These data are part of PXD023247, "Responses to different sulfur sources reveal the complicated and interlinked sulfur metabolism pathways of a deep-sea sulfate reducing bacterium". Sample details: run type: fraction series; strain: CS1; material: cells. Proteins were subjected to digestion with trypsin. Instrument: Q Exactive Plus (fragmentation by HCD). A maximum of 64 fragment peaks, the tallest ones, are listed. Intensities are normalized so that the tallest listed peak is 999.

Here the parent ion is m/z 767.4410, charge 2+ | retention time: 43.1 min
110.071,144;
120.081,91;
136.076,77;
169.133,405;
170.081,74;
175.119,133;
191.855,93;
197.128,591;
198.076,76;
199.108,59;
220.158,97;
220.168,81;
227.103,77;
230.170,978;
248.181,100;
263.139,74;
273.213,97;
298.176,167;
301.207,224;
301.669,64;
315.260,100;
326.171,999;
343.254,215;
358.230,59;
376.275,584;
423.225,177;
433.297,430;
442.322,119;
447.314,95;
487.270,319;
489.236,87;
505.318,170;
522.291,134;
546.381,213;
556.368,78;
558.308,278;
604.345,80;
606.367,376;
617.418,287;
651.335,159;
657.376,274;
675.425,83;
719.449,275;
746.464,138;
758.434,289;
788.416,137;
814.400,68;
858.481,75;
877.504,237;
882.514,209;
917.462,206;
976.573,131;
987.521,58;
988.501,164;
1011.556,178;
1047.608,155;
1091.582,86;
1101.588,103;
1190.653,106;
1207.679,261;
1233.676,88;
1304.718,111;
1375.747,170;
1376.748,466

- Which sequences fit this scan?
  * [TMT6plex]-AGEAVMEALGK[TMT6plex] (near certain, 99%)

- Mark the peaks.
  intact tag 230.170; a1 273.213; b1 301.207; b2 358.230; y1 376.275; y2 433.297; b3 487.270; y3 546.381; b4 558.308; y4 617.418; b5 657.376; y5 746.464; parent-H2O^2 758.434; b6 788.416; y6 877.504; b7 917.462; y7 976.573; b8 988.501; y8 1047.608; b9 1101.588; y10 1233.676

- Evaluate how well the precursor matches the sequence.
  A theoretical m/z of 767.4392 puts the error at +2.4 ppm.

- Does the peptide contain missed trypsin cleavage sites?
  None present.

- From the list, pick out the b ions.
  b1, b2, b3, b4, b5, b6, b7, b8 and b9.